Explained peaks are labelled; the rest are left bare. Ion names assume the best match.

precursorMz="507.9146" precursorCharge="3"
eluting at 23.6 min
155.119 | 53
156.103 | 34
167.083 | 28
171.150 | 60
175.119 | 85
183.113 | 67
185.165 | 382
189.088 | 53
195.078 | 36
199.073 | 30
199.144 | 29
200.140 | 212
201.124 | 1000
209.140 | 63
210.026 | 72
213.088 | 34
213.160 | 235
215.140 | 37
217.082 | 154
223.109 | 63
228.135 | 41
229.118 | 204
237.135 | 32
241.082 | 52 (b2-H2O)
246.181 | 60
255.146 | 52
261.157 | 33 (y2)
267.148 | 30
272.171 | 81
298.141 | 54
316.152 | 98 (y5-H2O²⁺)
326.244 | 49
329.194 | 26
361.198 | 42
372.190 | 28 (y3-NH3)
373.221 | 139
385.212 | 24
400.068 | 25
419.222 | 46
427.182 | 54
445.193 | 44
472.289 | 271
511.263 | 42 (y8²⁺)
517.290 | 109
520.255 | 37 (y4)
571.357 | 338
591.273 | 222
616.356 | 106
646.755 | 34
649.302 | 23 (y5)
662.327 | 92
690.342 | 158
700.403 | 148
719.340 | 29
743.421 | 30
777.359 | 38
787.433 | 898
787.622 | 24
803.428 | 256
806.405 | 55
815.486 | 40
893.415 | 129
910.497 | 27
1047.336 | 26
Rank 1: EEELKPFEMQNK [90%]
Modifications: none
Calculated monoisotopic mass: 1520.7181 Da
Precursor error: +2.5 ppm
Explained intensity: 4%
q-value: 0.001
Observed mass: 1520.722 Da
Order taken from the database: E1-L4, K5-F7, M9-Q10, N11-K12

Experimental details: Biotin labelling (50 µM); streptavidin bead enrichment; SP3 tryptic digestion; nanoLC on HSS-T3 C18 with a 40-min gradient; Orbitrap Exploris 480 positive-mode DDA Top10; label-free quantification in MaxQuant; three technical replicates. Sample conditions: organism: Plasmodium falciparum; strain: NF54; extract: streptavidin pull-down of biotinylated proteins; method: nanoLC-MS/MS Orbitrap Exploris 480 DDA positive mode. Digestion: trypsin. Precursor fragmentation: HCD.